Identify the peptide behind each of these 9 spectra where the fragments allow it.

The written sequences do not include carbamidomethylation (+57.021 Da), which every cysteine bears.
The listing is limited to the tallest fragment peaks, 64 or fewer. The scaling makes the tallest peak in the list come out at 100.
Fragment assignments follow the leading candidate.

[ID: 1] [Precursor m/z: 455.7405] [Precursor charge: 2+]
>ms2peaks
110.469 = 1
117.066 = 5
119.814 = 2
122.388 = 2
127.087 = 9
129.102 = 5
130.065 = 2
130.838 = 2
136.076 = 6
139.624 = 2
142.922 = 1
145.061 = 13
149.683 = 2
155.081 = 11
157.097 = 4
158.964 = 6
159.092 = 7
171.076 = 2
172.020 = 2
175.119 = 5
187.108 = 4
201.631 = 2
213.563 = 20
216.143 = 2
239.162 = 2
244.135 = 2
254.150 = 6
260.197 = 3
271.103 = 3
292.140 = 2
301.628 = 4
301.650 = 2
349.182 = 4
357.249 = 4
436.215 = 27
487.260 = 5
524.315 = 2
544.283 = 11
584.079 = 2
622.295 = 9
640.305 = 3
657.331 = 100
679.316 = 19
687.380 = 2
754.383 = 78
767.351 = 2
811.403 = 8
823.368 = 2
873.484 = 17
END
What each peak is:
m/z 657.331: y7
m/z 754.383: y8
m/z 436.215: internal PP(ox)GPA
m/z 145.061: internal GS
m/z 155.081: internal GP
m/z 544.283: y6
m/z 127.087: internal GP-CO
m/z 811.403: y9
m/z 254.150: b3
m/z 487.260: y5
m/z 175.119: y1
m/z 129.102: a2
m/z 117.066: internal GS-CO
m/z 157.097: b2
m/z 640.305: y7-NH3
m/z 171.076: internal P(ox)G
m/z 244.135: y5++
Possible identities: {"VGPP(ox)GPAGSR": "very likely"}
Modified residues: oxidation on P4
Precursor error: -0.4 ppm

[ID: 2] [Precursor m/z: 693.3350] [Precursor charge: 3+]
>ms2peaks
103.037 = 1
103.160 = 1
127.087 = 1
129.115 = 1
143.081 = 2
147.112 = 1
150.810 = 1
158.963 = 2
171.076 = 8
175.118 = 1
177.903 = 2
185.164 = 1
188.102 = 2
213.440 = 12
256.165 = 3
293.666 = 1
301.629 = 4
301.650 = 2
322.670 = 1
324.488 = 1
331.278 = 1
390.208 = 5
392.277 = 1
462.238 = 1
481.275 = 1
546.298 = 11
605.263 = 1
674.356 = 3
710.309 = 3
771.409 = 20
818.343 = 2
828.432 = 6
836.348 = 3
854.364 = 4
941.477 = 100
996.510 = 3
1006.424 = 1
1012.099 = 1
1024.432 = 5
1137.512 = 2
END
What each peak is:
m/z 941.477: y10
m/z 771.409: y8
m/z 546.298: y6
m/z 171.076: internal P(ox)G
m/z 828.432: y9
m/z 1024.432: b13
m/z 390.208: y4
m/z 854.364: b11
m/z 836.348: b11-H2O
m/z 674.356: y7
m/z 143.081: internal P(ox)G-CO
m/z 1137.512: b14
m/z 1006.424: b13-H2O
m/z 175.118: y1
m/z 462.238: y10-H2O++
Possible identities: {"GSPGSDGPAGAP(ox)GIP(ox)GPQGVAGSR": "toss-up"}

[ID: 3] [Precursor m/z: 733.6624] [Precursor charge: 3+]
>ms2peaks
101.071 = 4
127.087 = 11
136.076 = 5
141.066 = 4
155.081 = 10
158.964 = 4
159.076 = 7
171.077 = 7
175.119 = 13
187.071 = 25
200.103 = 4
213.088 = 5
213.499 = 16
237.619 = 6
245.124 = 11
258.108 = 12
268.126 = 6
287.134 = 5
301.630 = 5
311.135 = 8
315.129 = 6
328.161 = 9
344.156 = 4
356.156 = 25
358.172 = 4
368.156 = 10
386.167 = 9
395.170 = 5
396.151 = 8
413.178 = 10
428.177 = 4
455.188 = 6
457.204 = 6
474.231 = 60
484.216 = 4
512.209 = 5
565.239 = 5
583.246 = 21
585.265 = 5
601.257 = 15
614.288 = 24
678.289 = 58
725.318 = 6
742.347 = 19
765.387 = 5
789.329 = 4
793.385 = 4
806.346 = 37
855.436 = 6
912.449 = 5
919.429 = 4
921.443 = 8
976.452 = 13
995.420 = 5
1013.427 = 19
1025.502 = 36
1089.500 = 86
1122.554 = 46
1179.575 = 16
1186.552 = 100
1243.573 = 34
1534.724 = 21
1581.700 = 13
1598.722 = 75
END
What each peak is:
m/z 1186.552: y11
m/z 1089.500: y10
m/z 1598.722: y16
m/z 474.231: y4
m/z 678.289: y6
m/z 1122.554: y11-CH4SO
m/z 806.346: y7
m/z 1025.502: y10-CH4SO
m/z 1243.573: y12
m/z 356.156: internal P(ox)GGQ
m/z 187.071: b2
m/z 614.288: y6-CH4SO
m/z 583.246: b8-H2O
m/z 1534.724: y16-CH4SO
m/z 742.347: y7-CH4SO
m/z 1013.427: b13
m/z 1179.575: y12-CH4SO
m/z 601.257: b8
m/z 175.119: y1
m/z 976.452: y9
m/z 1581.700: y16-NH3
m/z 258.108: b3
m/z 127.087: internal GP-CO
m/z 155.081: internal GP
m/z 368.156: b5-H2O
m/z 413.178: internal P(ox)GGQG
m/z 386.167: b5
m/z 311.135: y5++
m/z 171.077: internal P(ox)G
m/z 159.076: a2
m/z 455.188: b6-H2O
m/z 315.129: b4
m/z 855.436: y8-CH4SO
m/z 237.619: y4++
m/z 457.204: y4-NH3
m/z 287.134: y2-NH3
m/z 512.209: b7-H2O
m/z 995.420: b13-H2O
m/z 912.449: y9-CH4SO
m/z 585.265: y11-NH3++
m/z 200.103: internal AGA
m/z 919.429: y8
m/z 344.156: y3-NH3
m/z 101.071: Q immonium
m/z 358.172: a5
Possible identities: {"GEAGASGAP(ox)GGQGPP(ox)GLQGM(ox)P(ox)GER": "likely"}

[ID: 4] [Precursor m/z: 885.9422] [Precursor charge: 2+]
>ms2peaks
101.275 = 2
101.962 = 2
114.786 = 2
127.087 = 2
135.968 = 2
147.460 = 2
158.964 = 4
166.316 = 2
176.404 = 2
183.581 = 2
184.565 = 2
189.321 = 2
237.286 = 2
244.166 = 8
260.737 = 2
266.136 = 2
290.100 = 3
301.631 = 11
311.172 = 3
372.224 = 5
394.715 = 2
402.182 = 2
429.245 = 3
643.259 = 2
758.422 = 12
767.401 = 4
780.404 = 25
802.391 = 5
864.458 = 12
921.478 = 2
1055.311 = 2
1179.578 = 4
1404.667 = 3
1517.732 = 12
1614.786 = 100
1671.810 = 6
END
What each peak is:
m/z 1614.786: y19
m/z 1517.732: y18
m/z 864.458: y10
m/z 1671.810: y20
m/z 372.224: y4
m/z 1179.578: y14
m/z 767.401: y9
m/z 429.245: y5
m/z 921.478: y11
Possible identities: {"VGPP(ox)GPAGNSGPPGPSGPAGK": "likely"}

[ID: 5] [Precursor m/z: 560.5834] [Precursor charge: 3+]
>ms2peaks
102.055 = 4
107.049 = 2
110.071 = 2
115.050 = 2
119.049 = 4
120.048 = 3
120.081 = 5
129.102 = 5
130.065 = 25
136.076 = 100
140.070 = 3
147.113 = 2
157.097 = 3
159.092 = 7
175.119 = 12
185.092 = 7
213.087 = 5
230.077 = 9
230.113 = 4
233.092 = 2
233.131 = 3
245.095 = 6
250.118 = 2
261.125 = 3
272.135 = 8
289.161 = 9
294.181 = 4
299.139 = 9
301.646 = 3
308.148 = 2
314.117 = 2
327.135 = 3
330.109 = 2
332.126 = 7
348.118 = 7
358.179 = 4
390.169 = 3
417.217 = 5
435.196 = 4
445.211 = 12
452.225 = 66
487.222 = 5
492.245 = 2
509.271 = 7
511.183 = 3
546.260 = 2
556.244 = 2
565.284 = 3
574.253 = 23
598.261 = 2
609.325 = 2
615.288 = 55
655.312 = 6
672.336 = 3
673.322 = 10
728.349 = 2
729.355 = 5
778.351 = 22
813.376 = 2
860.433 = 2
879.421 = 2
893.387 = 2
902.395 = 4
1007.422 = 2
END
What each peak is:
m/z 136.076: Y immonium
m/z 452.225: y3
m/z 615.288: y4
m/z 574.253: b5
m/z 778.351: y5
m/z 175.119: y1
m/z 445.211: b4
m/z 673.322: b6
m/z 289.161: y2
m/z 299.139: internal YY-CO
m/z 230.077: internal NN(deam)
m/z 272.135: y2-NH3
m/z 185.092: b2
m/z 332.126: b3
m/z 245.095: internal PM(ox)
m/z 655.312: b6-H2O
m/z 417.217: a4
m/z 487.222: internal PM(ox)IE
m/z 102.055: E immonium
m/z 435.196: y3-NH3
m/z 902.395: b8
m/z 358.179: internal PM(ox)I
m/z 390.169: internal M(ox)IE
m/z 233.131: internal M(ox)I-CO
m/z 327.135: internal YY
m/z 157.097: a2
m/z 261.125: internal M(ox)I
m/z 598.261: y4-NH3
m/z 556.244: b5-H2O
m/z 308.148: y4++
m/z 1007.422: y7
m/z 609.325: b6-CH4SO
m/z 546.260: a5
m/z 893.387: y6
m/z 314.117: b3-H2O
Possible identities: {"SPM(ox)IEVNN(deam)YYYNR": "likely", "SPM(ox)IEVN(deam)NYYYNR": "long shot"}
These differ only in where the modification sits.

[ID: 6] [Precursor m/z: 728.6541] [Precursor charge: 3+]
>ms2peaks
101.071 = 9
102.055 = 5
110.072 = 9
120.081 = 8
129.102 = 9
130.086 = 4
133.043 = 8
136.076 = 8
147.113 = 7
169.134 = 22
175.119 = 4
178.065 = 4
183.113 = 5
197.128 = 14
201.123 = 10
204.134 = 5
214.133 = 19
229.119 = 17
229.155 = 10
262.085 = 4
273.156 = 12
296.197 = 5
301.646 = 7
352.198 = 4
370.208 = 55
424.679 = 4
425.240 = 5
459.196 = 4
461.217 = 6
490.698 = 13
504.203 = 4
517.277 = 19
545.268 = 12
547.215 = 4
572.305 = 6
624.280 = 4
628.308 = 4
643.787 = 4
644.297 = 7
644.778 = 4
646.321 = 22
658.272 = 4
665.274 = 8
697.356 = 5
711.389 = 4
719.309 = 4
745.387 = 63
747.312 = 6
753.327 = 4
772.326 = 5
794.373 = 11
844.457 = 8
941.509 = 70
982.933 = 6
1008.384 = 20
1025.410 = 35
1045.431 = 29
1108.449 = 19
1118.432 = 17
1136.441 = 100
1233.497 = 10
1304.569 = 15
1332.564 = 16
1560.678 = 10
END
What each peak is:
m/z 1136.441: b9
m/z 1008.384: b8
m/z 1108.449: a9
m/z 229.119: b2
m/z 1118.432: b9-H2O
m/z 1332.564: b11
m/z 1304.569: a11
m/z 1233.497: b10
m/z 201.123: a2
m/z 1560.678: b13
m/z 110.072: H immonium
m/z 129.102: y1-H2O
m/z 101.071: Q immonium
m/z 133.043: C(cam) immonium
m/z 120.081: F immonium
m/z 147.113: y1
m/z 572.305: internal PVVEF
m/z 747.312: b6
m/z 772.326: b13-NH3++
m/z 204.134: y2
m/z 296.197: internal PVV
m/z 102.055: E immonium
m/z 425.240: internal PVVE
m/z 130.086: y1-NH3
m/z 753.327: y6
m/z 658.272: b11-NH3++
m/z 719.309: a6
m/z 624.280: y5
m/z 424.679: b7++
Possible identities: {"LDEDHHTCQPVVEFP(ox)CGK": "toss-up"}

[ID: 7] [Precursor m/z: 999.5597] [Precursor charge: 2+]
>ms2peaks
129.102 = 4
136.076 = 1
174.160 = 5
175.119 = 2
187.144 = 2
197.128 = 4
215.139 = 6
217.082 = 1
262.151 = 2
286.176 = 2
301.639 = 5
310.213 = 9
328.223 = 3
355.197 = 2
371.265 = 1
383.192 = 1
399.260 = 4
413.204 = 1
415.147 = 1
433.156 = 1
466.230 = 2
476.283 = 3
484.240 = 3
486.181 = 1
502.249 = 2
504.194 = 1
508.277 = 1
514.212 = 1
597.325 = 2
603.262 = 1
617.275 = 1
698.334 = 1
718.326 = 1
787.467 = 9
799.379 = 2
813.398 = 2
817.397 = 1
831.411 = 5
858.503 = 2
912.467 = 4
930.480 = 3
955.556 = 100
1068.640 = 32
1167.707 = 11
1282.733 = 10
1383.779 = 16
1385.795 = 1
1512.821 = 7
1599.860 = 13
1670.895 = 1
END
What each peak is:
m/z 955.556: y9
m/z 1068.640: y10
m/z 1383.779: y13
m/z 1599.860: y15
m/z 1167.707: y11
m/z 1282.733: y12
m/z 310.213: b3-H2O
m/z 787.467: y7
m/z 1512.821: y14
m/z 215.139: b2
m/z 831.411: b8
m/z 399.260: b4
m/z 197.128: b2-H2O
m/z 912.467: b9-H2O
m/z 476.283: y4
m/z 328.223: b3
m/z 930.480: b9
m/z 286.176: internal TLA
m/z 187.144: a2
m/z 813.398: b8-H2O
m/z 262.151: y2
m/z 858.503: y8
m/z 597.325: b6-H2O
m/z 175.119: y1
m/z 433.156: internal SETD
m/z 1670.895: y16
m/z 371.265: a4
m/z 217.082: internal SE
Possible identities: {"ITLASETDVLPAPTITISR": "near certain"}
Modified residues: none
Precursor error: +0.2 ppm

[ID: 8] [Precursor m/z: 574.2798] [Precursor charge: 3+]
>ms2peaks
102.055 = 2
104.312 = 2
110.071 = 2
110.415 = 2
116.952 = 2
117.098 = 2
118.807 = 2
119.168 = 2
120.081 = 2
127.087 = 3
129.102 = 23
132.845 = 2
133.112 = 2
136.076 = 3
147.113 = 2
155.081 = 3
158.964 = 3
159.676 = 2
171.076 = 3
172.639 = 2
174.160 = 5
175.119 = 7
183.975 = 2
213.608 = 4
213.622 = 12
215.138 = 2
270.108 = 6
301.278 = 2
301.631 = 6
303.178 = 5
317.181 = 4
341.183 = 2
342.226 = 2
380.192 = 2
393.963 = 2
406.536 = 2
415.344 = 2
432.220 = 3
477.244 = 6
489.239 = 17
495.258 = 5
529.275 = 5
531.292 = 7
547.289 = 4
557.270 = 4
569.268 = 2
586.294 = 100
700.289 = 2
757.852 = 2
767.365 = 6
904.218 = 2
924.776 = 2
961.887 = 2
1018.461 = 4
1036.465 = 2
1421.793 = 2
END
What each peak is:
m/z 586.294: y6
m/z 489.239: y5
m/z 175.119: y1
m/z 270.108: internal GPN(deam)
m/z 767.365: b10
m/z 477.244: b6-H2O
m/z 303.178: y3
m/z 495.258: b6
m/z 1018.461: b13-H2O
m/z 127.087: a2
m/z 155.081: b2
m/z 432.220: y4
m/z 569.268: y6-NH3
m/z 102.055: E immonium
m/z 1036.465: b13
m/z 341.183: internal SGPV
Possible identities: {"GPSGPVGSAGPN(deam)GVPGEAGR": "very likely"}
Modified residues: deamidation on N12
Precursor error: -0.0 ppm

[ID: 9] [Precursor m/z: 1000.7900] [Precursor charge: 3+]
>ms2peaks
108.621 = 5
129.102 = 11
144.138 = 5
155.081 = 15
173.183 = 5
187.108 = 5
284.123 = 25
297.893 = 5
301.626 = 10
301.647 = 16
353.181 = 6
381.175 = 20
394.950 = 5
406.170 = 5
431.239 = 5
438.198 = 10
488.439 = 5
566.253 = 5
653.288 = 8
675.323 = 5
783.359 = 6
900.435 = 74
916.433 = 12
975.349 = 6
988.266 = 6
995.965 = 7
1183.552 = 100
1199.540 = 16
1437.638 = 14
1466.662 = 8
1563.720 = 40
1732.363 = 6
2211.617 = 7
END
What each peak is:
m/z 1183.552: y13
m/z 900.435: y10
m/z 1563.720: y17
m/z 284.123: internal PGE
m/z 381.175: internal PPGE
m/z 155.081: b2
m/z 1437.638: b16
m/z 438.198: internal PGEPG
m/z 1466.662: y16
m/z 653.288: b8
m/z 675.323: y7
m/z 566.253: b7
Possible identities: {"GPP(ox)GPSGSP(ox)GPQGFQGPPGEPGEPGASGAMGPR": "long shot"}

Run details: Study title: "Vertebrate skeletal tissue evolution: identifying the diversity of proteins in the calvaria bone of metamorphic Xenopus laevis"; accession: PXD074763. The sample was obtained from Xenopus laevis. The study characterises the protein composition of calvaria (frontoparietal) bone from metamorphic Xenopus laevis tadpoles, to compare variation between sister proteins produced by gene duplication. Bone matrix proteins were extracted sequentially with guanidine (E1) and then EDTA (E2) and analysed by shotgun proteomics. The sample was digested using trypsin. Mass spectrometer used: Q Exactive HF-X. Note that fragments of known charge are reported as if singly charged.